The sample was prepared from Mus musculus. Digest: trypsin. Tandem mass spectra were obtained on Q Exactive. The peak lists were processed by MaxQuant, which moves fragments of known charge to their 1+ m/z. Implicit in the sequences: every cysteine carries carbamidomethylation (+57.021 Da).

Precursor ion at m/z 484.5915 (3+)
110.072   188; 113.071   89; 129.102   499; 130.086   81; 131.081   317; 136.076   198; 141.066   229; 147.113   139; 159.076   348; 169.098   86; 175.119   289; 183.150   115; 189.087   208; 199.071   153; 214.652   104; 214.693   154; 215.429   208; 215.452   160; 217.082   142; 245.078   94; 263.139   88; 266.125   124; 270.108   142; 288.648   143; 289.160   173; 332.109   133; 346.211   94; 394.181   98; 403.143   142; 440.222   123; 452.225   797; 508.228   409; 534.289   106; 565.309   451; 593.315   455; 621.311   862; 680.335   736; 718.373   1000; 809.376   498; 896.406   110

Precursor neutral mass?
Result 1450.753 Da; calc: (m/z − 1.00728) × 3.

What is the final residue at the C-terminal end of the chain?
K, lysine.

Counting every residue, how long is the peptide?
15 residues long.

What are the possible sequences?
GAHQNIIPSSTGAAK
Confidence in the match: 0.99

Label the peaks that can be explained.
* 110.072 = Imm-H
* 129.102 = y(1)-H2O
* 130.086 = y(1)-NH3
* 147.113 = y(1)
* 266.125 = b(3)
* 346.211 = y(4)
* 394.181 = b(4)
* 508.228 = b(5)
* 534.289 = y(6)
* 593.315 = a(6)
* 621.311 = b(6)
* 718.373 = y(8)